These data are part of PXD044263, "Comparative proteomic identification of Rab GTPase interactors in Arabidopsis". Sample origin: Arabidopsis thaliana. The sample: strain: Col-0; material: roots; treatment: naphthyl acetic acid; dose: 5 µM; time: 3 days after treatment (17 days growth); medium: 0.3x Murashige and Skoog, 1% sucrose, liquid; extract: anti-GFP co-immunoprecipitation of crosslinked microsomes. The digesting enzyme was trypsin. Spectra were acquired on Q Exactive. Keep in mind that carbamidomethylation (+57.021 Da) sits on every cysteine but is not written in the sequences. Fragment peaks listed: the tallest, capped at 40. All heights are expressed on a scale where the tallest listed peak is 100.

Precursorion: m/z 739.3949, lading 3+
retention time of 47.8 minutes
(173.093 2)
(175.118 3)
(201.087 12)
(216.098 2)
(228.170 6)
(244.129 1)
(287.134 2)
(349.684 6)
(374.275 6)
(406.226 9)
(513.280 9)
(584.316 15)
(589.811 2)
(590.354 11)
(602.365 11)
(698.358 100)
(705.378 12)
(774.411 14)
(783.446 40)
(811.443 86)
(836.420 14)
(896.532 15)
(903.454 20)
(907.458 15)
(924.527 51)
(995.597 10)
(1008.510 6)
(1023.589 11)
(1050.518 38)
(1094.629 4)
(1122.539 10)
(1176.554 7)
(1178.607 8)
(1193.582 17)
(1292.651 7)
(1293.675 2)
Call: RIENANILVANTAMDTDKVK, 99%
Error: -0.1 ppm
Explained intensity: 81%
Cleavages seen: 13 of 19
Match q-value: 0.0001
From protein: T-complex protein 1 subunit beta (CCT2, Q940P8)
Residues the ladder does not order: R1-N4, T16-D17, K18-K20
Identified fragments:
* 173.093 = internal-TA
* 216.098 = internal-NT
* 228.170 = y_2-H2O
* 244.129 = internal-DK
* 287.134 = internal-ANT
* 349.684 = b_6^2+
* 374.275 = y_3
* 406.226 = b_7^2+
* 513.280 = b_4
* 584.316 = b_5
* 590.354 = y_5
* 698.358 = b_6
* 705.378 = y_6
* 783.446 = a_7
* 811.443 = b_7
* 836.420 = y_7
* 896.532 = a_8
* 907.458 = y_8
* 924.527 = b_8
* 995.597 = a_9
* 1008.510 = y_9
* 1023.589 = b_9
* 1094.629 = b_10
* 1122.539 = y_10
* 1176.554 = y_11-NH3
* 1193.582 = y_11
* 1292.651 = y_12
Likely also present: AEVKFEGDTLVNR/2 at m/z 739.38, with y_1 175.118, b_2 201.087, y_5 602.365, y_7 774.411, y_8 903.454, y_9 1050.518